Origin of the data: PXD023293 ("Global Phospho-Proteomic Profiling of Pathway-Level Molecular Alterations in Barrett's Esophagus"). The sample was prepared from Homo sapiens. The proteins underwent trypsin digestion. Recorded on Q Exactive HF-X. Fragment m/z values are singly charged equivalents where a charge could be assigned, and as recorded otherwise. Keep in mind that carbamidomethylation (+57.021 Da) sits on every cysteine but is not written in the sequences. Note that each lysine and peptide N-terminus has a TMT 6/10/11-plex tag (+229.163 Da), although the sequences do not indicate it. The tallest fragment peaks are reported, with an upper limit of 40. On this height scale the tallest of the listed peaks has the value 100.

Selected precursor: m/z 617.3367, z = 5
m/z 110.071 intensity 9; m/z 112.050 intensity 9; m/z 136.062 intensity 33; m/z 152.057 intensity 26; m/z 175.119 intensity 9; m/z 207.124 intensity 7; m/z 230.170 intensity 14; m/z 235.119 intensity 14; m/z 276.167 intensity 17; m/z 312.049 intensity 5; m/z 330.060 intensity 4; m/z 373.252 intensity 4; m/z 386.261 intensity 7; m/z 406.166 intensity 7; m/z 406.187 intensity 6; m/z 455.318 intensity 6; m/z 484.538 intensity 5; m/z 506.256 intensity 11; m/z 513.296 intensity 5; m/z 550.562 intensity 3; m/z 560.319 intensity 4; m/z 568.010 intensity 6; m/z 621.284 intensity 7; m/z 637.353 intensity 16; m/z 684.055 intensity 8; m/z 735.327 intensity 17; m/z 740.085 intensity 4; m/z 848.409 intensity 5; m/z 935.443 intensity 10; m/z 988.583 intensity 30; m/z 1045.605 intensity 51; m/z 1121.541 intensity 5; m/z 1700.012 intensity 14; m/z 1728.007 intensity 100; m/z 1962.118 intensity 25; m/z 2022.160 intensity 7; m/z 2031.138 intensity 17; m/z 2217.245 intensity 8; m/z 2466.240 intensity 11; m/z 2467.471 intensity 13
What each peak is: y1+ 175.119 | y2+ 276.167 | y4+ 506.256 | y5+ 621.284 | y6+ 735.327 | y7+ 848.409 | y8+ 935.443 | y10+ 1121.541 | b3++ 373.252 | b5+ 988.583 | b6+ 1045.605 | b8++ 637.353 | b10+ 1728.007 | b12+ 1962.118 | b13-H2O+ 2031.138 | b15-H2O+ 2217.245 | a10+ 1700.012 | int. PH-CO 207.124 | int. PH 235.119 | int. PK 455.318 | imm(H) 110.071 | cleaved tag 230.170
Top candidate: ASKQDGPMPKPHSVSLNDTETR [very high]
Precursor mass error: -0.5 ppm | Protein match: Vesicle-associated membrane protein-associated protein A (VAPA, Q9P0L0) | Peptide ends: one end was not made by the enzyme | Residues whose order the peaks leave open: A1-K3, Q4-D5, P7-M8, P9-K10, P11-H12, S13-V14, T19-E20